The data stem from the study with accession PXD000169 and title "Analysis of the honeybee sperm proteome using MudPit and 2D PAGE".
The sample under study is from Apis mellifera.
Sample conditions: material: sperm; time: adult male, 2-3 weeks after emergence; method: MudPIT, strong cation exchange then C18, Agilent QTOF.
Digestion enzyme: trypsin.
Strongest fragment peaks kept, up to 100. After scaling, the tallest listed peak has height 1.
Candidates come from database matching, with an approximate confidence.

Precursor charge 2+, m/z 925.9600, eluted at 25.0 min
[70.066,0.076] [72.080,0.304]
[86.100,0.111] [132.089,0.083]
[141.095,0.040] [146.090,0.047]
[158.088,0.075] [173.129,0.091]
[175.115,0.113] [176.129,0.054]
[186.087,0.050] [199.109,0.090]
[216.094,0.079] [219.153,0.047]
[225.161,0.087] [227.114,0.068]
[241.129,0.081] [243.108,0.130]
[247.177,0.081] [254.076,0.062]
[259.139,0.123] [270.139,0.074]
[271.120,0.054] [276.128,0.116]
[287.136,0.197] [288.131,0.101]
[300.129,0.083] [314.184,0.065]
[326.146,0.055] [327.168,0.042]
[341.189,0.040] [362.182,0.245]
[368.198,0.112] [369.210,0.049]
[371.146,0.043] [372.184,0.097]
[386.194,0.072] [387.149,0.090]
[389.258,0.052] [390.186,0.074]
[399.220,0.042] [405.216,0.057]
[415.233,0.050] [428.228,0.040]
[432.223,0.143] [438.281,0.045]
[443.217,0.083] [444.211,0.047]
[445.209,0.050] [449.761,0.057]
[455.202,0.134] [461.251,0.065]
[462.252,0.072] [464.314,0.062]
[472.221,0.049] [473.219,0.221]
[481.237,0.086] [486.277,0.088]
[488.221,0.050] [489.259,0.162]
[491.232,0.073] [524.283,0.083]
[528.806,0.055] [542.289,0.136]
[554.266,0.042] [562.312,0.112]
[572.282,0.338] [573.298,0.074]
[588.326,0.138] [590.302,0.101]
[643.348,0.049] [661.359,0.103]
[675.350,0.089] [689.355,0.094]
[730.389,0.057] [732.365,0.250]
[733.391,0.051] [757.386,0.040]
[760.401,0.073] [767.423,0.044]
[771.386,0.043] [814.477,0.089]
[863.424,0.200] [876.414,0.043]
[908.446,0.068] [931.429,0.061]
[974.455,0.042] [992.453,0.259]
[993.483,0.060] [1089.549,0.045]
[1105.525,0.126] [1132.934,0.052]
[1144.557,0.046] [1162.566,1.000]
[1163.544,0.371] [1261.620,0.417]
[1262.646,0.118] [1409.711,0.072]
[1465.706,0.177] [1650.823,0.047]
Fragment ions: y1 (175.115) | y3 (489.259) | y4 (588.326) | y5 (675.350) | y6 (732.365) | y7 (863.424) | y8 (992.453) | y9 (1105.525) | y10 (1162.566) | y11 (1261.620) | y13 (1465.706) | y13^2 (733.391) | y16 (1650.823) | y17^2 (876.414) | b5 (386.194) | b6 (443.217) | b7 (590.302) | b8 (689.355) | y1-NH3 (158.088) | y3-NH3 (472.221) | y8-H2O (974.455) | y10-H2O (1144.557) | y14-NH3^2 (760.401) | b5-H2O (368.198) | b7-H2O (572.282) | a2 (173.129) | a8 (661.359) | internal GGA (186.087) | internal TGG (216.094) | internal GGAG (243.108) | internal AGF (276.128) | internal TGGA (287.136) | internal VGLE (399.220) | Imm-V (72.080)
Rank 1: VTGGAGFVGLEMGSVWQR
Est. probability: 99%
Modified residues: none | Elemental formula: C82H127N23O24S | Theoretical neutral mass: 1849.9145 Da | Precursor error: -4.9 ppm | Share of listed intensity explained: 50% | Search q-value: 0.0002 | Protein match: Dihydrolipoyl dehydrogenase (LOC102655391, A0A7M7MTH1) | Protein's organism: Apis mellifera | Precursor neutral mass: 1849.905 Da | Peptide ends: one end was not made by the enzyme